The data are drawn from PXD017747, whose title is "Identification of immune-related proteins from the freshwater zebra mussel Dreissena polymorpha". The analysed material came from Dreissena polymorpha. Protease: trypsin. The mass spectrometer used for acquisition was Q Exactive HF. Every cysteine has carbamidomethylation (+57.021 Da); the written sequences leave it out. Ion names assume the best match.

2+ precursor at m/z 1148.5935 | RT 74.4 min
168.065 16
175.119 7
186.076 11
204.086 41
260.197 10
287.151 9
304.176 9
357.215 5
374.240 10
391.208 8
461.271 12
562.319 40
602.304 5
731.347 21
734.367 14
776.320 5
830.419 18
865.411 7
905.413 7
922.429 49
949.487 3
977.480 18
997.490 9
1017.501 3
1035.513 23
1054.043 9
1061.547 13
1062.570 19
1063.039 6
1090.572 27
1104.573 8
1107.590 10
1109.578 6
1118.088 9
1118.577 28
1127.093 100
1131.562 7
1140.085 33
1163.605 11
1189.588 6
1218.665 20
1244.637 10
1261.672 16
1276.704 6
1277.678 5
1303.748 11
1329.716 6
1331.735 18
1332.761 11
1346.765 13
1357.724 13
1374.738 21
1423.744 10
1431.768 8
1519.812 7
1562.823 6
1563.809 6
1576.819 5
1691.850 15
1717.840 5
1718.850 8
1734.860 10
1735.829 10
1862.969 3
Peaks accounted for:
y2	260.197
y3	374.240
y4	461.271
y5	562.319
y7	734.367
y8	865.411
y9	922.429
y10	1035.513
b2	304.176
b3	391.208
b5	602.304
b6	731.347
b7	830.419
b8	977.480
b9	1090.572
b10	1261.672
b12	1431.768
b13	1562.823
b15	1734.860
y3-NH3	357.215
y10-H2O	1017.501
y11-NH3	1189.588
b2-NH3	287.151
b10-NH3	1244.637
b11-NH3	1357.724
b15-NH3	1717.840
a8	949.487
a9	1062.570
p-NH3²⁺	1140.085
b15-NH3+i	1718.850
Interpretation: FRSPNEVFLK[+43.0058]IGMGDTSNLK
Confidence: 0.90
Formula: C101H162N28O31S | Calculated mass: 2295.1682 Da | Error: +1.9 ppm | Protein match: Uncharacterized protein (DPMN_108715, A0A9D4K9F4) | Position in protein: 504-523 | Taxon: Dreissena polymorpha | Neutral mass: 2295.172 Da | Residues the ladder does not order: F1-R2, P4-N5, G14-D15, L19-K20